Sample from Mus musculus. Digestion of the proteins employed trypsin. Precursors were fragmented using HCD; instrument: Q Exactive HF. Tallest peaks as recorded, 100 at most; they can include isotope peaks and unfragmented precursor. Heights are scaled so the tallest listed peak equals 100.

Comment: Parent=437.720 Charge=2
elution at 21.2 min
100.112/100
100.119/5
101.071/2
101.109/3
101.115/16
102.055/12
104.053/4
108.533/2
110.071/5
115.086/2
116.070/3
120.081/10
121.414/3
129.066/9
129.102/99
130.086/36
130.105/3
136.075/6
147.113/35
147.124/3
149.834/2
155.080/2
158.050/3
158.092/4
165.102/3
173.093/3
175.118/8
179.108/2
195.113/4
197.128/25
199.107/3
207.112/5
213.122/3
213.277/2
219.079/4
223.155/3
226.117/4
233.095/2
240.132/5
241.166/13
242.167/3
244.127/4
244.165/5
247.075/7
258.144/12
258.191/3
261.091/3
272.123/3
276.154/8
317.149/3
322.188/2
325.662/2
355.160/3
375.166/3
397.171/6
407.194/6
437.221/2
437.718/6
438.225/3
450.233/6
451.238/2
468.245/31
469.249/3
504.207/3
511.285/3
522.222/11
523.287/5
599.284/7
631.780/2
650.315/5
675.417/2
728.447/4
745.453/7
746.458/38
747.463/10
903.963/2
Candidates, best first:
- [Gln->pyro-Glu]-QIKDMEK (confidence 99%)
PTMs: cyclisation to pyroglutamate on the N-terminus; Molecular formula: C37H63N9O13S; Bonds covered: 5 of 6; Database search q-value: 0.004; Observed mass: 873.425 Da
Identified fragments: 147.113 -> y1; 276.154 -> y2; 407.194 -> y3; 522.222 -> y4; 650.315 -> y5; 325.662 -> y5^2; 468.245 -> b4; 599.284 -> b5; 129.102 -> y1-H2O; 130.086 -> y1-NH3; 258.144 -> y2-H2O; 504.207 -> y4-H2O; 317.149 -> y5-NH3^2; 207.112 -> b2-H2O; 450.233 -> b4-H2O; 197.128 -> a2; 437.718 -> p^2; 375.166 -> int. KDM; 101.071 -> imm. Q; 102.055 -> imm. E; 104.053 -> imm. M; 130.105 -> y1-H2O iso1; 451.238 -> b4-H2O iso1; 469.249 -> b4 iso1